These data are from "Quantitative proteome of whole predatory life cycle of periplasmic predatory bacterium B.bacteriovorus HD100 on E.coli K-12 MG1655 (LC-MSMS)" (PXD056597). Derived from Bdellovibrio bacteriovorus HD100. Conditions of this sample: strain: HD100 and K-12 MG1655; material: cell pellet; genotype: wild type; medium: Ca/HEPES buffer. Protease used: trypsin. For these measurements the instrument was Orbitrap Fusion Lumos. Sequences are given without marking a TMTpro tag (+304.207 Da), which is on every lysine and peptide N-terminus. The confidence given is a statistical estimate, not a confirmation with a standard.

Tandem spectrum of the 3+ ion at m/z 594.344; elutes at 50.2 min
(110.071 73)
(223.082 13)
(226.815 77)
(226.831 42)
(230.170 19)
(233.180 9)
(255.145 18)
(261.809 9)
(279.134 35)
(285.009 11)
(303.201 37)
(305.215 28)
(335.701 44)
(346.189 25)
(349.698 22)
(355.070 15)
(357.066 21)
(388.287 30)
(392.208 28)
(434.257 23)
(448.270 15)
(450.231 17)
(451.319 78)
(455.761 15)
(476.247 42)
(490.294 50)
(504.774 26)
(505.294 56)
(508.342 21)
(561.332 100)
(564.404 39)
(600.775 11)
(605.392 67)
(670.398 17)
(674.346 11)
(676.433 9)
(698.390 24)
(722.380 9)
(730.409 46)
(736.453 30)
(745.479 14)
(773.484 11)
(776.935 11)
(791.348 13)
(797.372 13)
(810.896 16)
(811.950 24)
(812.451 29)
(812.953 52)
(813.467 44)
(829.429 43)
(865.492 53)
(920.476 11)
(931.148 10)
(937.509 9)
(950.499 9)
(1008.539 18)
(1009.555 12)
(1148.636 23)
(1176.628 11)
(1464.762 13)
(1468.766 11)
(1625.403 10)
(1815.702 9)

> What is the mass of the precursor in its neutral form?
The value is 1780.010 Da, the product of (m/z − 1.00728) and 3.

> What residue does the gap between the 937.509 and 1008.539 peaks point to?
Gap: 71.030 | Match: alanine (A) | Residue mass: 71.037

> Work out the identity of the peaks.
303.201  y3++
305.215  cleaved tag
346.189  b3++
451.319  y1
504.774  b6++
508.342  y2
605.392  y3
674.346  b3-NH3
676.433  y4
773.484  y5
920.476  b5-NH3
937.509  b5
1008.539  b6
1148.636  a8
1176.628  b8

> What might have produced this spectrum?
DRDFVAPAPGK
Confidence: secure

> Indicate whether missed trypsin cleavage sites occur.
1 skipped, after R2.

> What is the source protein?
Uncharacterized protein (Bd2079, Q6MLD3), residues 204 to 214.

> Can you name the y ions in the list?
y1, y2, y3, y4 and y5.

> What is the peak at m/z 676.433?
The peak at m/z 676.433 comes from y4, that is, the last 4 residues (APGK), charge 1+.